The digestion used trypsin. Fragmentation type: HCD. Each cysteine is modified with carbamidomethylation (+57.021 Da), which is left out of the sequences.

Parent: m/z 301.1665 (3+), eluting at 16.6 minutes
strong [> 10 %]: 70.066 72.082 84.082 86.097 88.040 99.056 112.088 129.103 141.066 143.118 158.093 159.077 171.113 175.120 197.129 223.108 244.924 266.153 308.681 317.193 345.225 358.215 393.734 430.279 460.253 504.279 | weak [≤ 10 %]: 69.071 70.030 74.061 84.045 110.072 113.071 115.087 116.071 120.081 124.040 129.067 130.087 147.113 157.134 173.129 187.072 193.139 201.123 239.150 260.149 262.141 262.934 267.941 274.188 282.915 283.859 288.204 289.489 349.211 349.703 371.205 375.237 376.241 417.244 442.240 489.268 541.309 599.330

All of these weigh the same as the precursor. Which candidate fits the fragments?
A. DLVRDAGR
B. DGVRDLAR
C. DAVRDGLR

C
Matched fragment ions of the b and y series: 2 for A, 2 for B and 9 for C.

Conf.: 99%
Fragment assignments: [(72.082, "immonium V"), (86.097, "immonium L/I"), (88.040, "a(1)"), (112.088, "immonium R-NH3"), (143.118, "int(AV-CO)"), (158.093, "y(1)-NH3"), (159.077, "a(2)"), (171.113, "int(AV)"), (175.120, "y(1)"), (187.072, "b(2)"), (288.204, "y(2)"), (308.681, "y(5)^2+"), (345.225, "y(3)"), (349.211, "y(6)-H2O^2+"), (349.703, "y(6)-NH3^2+"), (358.215, "y(6)^2+"), (371.205, "int(VRD)"), (393.734, "y(7)^2+"), (442.240, "b(4)"), (460.253, "y(4)"), (599.330, "y(5)-NH3")]